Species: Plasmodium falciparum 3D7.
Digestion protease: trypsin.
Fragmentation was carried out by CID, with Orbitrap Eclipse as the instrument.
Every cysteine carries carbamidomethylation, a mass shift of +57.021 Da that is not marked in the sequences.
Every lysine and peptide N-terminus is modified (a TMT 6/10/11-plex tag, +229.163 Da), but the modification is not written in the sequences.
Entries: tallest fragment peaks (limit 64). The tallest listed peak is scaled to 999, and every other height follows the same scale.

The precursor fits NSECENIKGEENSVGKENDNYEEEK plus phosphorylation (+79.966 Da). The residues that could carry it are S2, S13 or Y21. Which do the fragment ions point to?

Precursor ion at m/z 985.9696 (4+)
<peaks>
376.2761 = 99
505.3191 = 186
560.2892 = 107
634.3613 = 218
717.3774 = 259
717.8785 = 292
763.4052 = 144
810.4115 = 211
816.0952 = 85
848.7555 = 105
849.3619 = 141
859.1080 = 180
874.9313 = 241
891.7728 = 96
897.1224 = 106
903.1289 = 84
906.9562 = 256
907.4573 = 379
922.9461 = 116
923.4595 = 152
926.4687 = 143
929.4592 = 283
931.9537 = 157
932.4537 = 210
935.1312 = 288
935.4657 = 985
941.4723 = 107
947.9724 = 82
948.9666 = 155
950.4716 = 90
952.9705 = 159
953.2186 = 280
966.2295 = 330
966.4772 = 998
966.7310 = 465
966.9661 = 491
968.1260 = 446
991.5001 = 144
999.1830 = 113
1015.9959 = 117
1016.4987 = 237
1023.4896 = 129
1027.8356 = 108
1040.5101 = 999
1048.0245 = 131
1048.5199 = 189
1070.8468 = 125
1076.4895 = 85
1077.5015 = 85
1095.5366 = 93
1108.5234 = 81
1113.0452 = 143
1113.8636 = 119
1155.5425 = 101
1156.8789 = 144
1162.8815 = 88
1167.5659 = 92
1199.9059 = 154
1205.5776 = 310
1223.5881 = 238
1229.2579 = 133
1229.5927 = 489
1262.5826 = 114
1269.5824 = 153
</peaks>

Supporting ion data: y11++ at 906.9562, y6 at 1040.5101 and y8 at 1269.5824. Fit: S13, not Y21. The fragment evidence, b8++ at 717.3774, b10++ at 810.4115 and b11++ at 874.9313, agrees with S13 but not with S2. Assigned site S13: NSECENIKGEENS(ph)VGKENDNYEEEK.

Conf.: 99%
Marked peaks: 376.28 [y1]; 505.32 [y2]; 560.29 [b3]; 634.36 [y3]; 717.38 [b8++]; 717.88 [b8++ 13C]; 763.41 [y4]; 810.41 [b10++]; 849.36 [b5]; 874.93 [b11++]; 906.96 [y11++]; 907.46 [y11++ 13C]; 922.95 [b12-H2O++]; 926.47 [y5]; 931.95 [b12++]; 932.45 [b12++ 13C]; 947.97 [y12-NH3++]; 1016.00 [b14-H3PO4++]; 1016.50 [b14-H3PO4++ 13C]; 1023.49 [y6-NH3]; 1040.51 [y6]; 1048.02 [y14-H3PO4++]; 1048.52 [y14-H3PO4++ 13C]; 1076.49 [b7]; 1077.50 [b7 13C]; 1155.54 [y7]; 1205.58 [y17-H3PO4++]; 1269.58 [y8]